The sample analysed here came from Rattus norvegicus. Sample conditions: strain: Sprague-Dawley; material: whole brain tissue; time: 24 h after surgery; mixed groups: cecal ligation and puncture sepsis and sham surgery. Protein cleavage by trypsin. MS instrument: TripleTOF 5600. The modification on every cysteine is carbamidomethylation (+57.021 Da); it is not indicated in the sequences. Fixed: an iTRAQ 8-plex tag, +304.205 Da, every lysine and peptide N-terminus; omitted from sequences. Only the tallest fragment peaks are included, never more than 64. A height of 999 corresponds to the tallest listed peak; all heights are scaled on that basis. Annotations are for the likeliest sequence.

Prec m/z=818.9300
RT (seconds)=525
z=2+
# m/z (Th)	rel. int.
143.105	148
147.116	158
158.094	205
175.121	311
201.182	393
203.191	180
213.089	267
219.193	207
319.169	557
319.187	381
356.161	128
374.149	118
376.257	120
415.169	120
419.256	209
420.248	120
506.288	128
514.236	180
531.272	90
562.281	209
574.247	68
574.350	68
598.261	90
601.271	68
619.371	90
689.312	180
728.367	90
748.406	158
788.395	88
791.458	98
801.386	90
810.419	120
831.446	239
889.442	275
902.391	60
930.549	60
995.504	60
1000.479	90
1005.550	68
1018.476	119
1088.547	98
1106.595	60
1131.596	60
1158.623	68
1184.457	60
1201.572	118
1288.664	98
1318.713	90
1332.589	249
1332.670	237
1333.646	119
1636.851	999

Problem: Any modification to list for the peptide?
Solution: None to report.

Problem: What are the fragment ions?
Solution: 175.121 [y1 +R] | 319.169 [y3 +SG] | 689.312 [y7] | 788.395 [y8 +V] | 889.442 [y9 +T] | 1018.476 [y10 +E] | 419.256 [b1 +N] | 506.288 [b2 +S] | 619.371 [b3 +L] | 748.406 [b4 +E] | 1005.550 [b7 +TVG] | 1106.595 [b8 +T] | 158.094 [y1-17] | 514.236 [y5-17] | 1000.479 [y10-18] | 1201.572 [y12-17] | 831.446 [b5-18] | 810.419 [prec-17^2+] | 1636.851 [prec]

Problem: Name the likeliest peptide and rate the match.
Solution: NSLETVGTPDSGR
Confidence in the match: 99%

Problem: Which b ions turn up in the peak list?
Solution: b1, b2, b3, b4, b7 and b8.